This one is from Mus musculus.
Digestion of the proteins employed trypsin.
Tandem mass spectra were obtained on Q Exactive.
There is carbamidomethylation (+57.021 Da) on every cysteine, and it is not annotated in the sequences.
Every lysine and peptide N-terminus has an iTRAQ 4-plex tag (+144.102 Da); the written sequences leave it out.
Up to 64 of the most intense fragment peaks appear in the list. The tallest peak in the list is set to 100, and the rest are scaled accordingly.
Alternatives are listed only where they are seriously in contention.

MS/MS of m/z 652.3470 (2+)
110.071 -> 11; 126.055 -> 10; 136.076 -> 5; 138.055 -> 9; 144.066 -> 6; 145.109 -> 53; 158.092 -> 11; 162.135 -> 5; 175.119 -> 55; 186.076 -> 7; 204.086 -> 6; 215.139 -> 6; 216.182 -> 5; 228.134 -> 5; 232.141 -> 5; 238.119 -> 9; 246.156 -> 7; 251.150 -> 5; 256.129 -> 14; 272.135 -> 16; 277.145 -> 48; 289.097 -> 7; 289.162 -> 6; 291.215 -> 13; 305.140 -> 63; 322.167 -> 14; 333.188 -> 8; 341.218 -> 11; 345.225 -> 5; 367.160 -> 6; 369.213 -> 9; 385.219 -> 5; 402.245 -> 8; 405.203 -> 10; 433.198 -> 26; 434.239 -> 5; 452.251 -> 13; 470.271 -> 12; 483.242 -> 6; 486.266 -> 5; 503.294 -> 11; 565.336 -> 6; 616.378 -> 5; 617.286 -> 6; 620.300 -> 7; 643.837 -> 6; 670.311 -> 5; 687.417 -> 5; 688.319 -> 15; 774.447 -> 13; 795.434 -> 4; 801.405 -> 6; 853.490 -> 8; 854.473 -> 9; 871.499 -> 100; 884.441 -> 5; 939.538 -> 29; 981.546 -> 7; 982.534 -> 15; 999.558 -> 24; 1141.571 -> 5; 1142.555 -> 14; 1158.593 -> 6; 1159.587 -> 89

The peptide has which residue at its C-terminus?
Arginine, symbol R.

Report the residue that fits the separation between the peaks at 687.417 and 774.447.
It works out to 87.030, which fits serine (S) (residue mass 87.032).

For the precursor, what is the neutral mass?
First m/z − 1.00728, then × 2: 1302.679 Da.

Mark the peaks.
y1 +R 175.119
y2 +N 289.162
y3 +L 402.245
y4 +T 503.294
y5 +I 616.378
y6 +A 687.417
y7 +S 774.447
y8 +P 871.499
y9 +Q 999.558
b1 +C 305.140
b2 +Q 433.198
b4 +PS 617.286
b5 +A 688.319
b6 +I 801.405
y1-NH3 158.092
y2-NH3 272.135
y3-NH3 385.219
y4-NH3 486.266
y8-H2O 853.490
y8-NH3 854.473
y9-H2O 981.546
y9-NH3 982.534
b5-H2O 670.311
b7-H2O 884.441
a1 277.145
a2 405.203
precursor-NH3²⁺ 643.837
IT internal 215.139
LN internal 228.134
PSA-H2O internal 238.119
PSA internal 256.129
PSAI internal 369.213
tag ion 145.109

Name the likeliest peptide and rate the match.
CQPSAITLNR
P(correct): 99%

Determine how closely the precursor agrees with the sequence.
theoretical_mz=652.3491; error=-3.2 ppm.

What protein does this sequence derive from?
Nuclear protein localization protein 4 homolog (Nploc4, P60670), residues 208 to 217.

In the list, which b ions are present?
b1, b2, b4, b5 and b6.